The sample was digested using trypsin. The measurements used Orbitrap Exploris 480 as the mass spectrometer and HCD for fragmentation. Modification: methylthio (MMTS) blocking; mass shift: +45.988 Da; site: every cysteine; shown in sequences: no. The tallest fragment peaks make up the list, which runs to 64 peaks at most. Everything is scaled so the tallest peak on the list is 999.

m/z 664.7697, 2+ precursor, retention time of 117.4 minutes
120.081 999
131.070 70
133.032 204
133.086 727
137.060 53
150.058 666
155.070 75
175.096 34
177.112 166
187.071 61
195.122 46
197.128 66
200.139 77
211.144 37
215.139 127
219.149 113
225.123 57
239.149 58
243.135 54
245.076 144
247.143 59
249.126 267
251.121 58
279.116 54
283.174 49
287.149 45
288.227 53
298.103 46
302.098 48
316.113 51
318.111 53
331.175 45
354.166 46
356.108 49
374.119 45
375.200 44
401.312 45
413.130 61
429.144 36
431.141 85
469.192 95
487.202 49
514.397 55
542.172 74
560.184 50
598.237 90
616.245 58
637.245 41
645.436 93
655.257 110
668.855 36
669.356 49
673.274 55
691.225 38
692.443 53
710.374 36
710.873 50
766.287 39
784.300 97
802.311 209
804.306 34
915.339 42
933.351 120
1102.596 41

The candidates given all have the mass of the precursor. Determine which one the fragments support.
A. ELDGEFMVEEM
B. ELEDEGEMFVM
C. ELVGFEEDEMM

The answer is B.

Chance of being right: 99%
Peak identities: y1 (150.058) | y2 (249.126) | b2 (243.135) | b4 (487.202) | b5 (616.245) | b6 (673.274) | b7 (802.311) | b8 (933.351) | b2-H2O (225.123) | b3-H2O (354.166) | b4-H2O (469.192) | b5-H2O (598.237) | b6-H2O (655.257) | b7-H2O (784.300) | b8-H2O (915.339) | a2 (215.139) | EG internal (187.071) | FV-CO internal (219.149) | ED internal (245.076) | FV internal (247.143) | MF-CO internal (251.121) | MF internal (279.116) | EGE-H2O internal (298.103) | DEG internal (302.098) | EGE internal (316.113) | GEM internal (318.111) | EDE-H2O internal (356.108) | EDE internal (374.119) | EDEG internal (431.141) | immonium F (120.081)